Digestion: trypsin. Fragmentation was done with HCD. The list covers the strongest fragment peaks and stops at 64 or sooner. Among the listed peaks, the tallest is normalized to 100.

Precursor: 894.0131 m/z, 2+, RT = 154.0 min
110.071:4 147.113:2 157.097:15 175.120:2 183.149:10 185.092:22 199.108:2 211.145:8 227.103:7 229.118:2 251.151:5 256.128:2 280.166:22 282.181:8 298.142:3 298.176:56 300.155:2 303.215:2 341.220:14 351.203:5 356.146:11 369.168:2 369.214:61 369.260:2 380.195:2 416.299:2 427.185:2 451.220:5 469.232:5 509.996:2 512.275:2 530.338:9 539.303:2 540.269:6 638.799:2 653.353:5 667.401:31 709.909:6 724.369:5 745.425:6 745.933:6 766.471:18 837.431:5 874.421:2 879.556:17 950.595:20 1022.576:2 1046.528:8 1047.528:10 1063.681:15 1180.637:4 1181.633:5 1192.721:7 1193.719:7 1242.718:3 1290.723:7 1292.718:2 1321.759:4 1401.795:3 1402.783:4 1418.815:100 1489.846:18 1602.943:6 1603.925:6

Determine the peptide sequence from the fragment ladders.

The precursor m/z of 894.0131 at charge 2+ translates to a neutral mass of 1786.012 Da.

y ions in order from the C-terminus, measured from water plus a proton (19.018):
y1 147.113: +128.095 = K
y2 303.215: +156.102 = R
y3 416.299: +113.084 = L/I
y4 530.338: +114.039 = N
y5 667.401: +137.063 = H
y6 766.471: +99.070 = V
y7 879.556: +113.085 = L/I
y8 950.595: +71.039 = A
y9 1063.681: +113.086 = L/I
y10 1192.721: +129.040 = E
y11 1321.759: +129.038 = E
y12 1418.815: +97.056 = P
y13 1489.846: +71.031 = A
y14 1602.943: +113.097 = L/I
How far from the last y ion to MH+? 184.08 = a gap that fits P + S (order open)

The b series is read from the N-terminus and starts from a proton (1.007):
b2 185.092: +184.085 = a gap that fits P + S (order open)
b3 298.176: +113.084 = L/I
b4 369.214: +71.038 = A
b(n) 837.431: +468.217 = a gap, left open

Reading, N- to C-terminus: {184.085}LAPEELALVHNLRK (unresolved stretches are given as masses). Leu and Ile weigh the same, so both are written L.

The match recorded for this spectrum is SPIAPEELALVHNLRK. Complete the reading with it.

Gap 184.085 -> SP (184.085)
Whole peptide: calculated 1786.010 Da, measured 1786.012.

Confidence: 0.99
Peak assignments: 110.071 immonium H, 147.113 y1, 157.097 a2, 183.149 internal PI-CO, 185.092 b2, 199.108 internal PE-CO, 211.145 internal PI, 227.103 internal PE, 280.166 b3-H2O, 282.181 internal PIA, 298.142 internal APE, 298.176 b3, 303.215 y2, 341.220 a4, 351.203 b4-H2O, 356.146 internal PEE, 369.214 b4, 416.299 y3, 427.185 internal APEE, 469.232 internal PEEL, 530.338 y4, 540.269 internal PEELA, 653.353 internal PEELAL, 667.401 y5, 709.909 y12 2+, 745.425 y13 2+, 745.933 y13 2+ 13C, 766.471 y6, 837.431 b8, 879.556 y7, 950.595 y8, 1063.681 y9, 1192.721 y10, 1193.719 y10 13C, 1321.759 y11, 1401.795 y12-NH3, 1418.815 y12, 1489.846 y13, 1602.943 y14